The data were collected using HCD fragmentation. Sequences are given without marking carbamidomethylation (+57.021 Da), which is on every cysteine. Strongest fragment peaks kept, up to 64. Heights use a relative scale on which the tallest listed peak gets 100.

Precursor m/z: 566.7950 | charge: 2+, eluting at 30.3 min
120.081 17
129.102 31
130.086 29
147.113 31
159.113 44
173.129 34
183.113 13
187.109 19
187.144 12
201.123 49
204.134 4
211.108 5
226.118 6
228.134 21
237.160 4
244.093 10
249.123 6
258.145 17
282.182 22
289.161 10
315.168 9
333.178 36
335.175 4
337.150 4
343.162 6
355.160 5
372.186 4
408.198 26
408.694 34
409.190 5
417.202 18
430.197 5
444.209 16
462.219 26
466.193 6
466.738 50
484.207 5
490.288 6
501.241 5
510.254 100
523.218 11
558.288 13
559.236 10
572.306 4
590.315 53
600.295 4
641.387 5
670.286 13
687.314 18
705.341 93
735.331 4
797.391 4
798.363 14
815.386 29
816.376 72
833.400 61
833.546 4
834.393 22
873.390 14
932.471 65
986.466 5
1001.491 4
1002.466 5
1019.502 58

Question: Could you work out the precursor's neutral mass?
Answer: Take the m/z, subtract 1.00728, multiply what remains by 2, and you get 1131.575 Da.

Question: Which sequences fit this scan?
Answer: ISVQDKEGEK
Est. probability: 99%
Not ruled out: none

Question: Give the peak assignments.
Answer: 147.11 [y1], 333.18 [y3], 462.22 [y4], 590.32 [y5], 705.34 [y6], 833.40 [y7], 417.20 [y7^2], 932.47 [y8], 466.74 [y8^2], 1019.50 [y9], 510.25 [y9^2], 201.12 [b2], 129.10 [y1-H2O], 130.09 [y1-NH3], 258.15 [y2-H2O], 315.17 [y3-H2O], 444.21 [y4-H2O], 572.31 [y5-H2O], 815.39 [y7-H2O], 816.38 [y7-NH3], 408.20 [y7-H2O^2], 408.69 [y7-NH3^2], 1001.49 [y9-H2O], 1002.47 [y9-NH3], 183.11 [b2-H2O], 282.18 [b3-H2O], 173.13 [a2], 558.29 [precursor-NH3^2], 159.11 [internal SV-CO], 187.11 [internal SV], 228.13 [internal VQ], 244.09 [internal QD], 343.16 [internal VQD], 372.19 [internal QDK], 430.20 [internal SVQD]

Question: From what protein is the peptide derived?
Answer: Protein PBDC1 (PBDC1, Q9BVG4), residues 160 to 169.

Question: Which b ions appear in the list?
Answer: b2.

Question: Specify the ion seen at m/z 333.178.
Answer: The signal at m/z 333.178 corresponds to y3, namely the last 3 residues (GEK), charge 1+.

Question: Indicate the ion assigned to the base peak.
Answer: The signal at m/z 510.254 corresponds to y9^2, namely the last 9 residues (SVQDKEGEK), charge 2+.